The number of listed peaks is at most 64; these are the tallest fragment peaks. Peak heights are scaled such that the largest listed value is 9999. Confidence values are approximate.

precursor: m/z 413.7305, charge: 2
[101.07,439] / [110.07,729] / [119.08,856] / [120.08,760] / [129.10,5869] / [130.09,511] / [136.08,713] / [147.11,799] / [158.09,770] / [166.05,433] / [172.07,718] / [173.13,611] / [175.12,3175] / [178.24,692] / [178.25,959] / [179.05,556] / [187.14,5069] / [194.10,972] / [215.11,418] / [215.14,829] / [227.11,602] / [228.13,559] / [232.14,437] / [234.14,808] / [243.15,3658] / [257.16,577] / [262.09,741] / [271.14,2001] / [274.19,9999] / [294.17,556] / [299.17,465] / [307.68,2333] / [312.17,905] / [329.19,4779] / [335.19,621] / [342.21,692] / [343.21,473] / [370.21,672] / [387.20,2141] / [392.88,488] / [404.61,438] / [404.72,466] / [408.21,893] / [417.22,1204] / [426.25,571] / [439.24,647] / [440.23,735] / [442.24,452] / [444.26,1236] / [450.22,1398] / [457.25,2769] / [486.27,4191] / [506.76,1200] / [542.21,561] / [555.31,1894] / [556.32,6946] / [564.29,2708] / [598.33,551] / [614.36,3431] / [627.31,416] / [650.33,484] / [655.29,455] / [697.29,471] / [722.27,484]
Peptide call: GGGVVQPGR
Confidence in the match: 99%
Alternatives: none
Modified residues: none; Calculated mass: 825.4457 Da; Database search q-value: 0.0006; Precursor neutral mass: 825.446 Da; Termini: one end was not made by the enzyme
Peak identities:
mz,ion
175.12,y1
232.14,y2
329.19,y3
457.25,y4
556.32,y5
172.07,b3
271.14,b4
370.21,b5
158.09,y1-NH3
215.11,y2-NH3
312.17,y3-NH3
439.24,y4-H2O
440.23,y4-NH3
243.15,a4
342.21,a5
404.72,parent-H2O^2
101.07,Imm-Q

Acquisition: Material from Homo sapiens was analysed. Recorded for this sample: material: blood plasma IgG; clinical group: healthy control. Protease used: trypsin. Instrument: Orbitrap Fusion Lumos; fragmentation: HCD.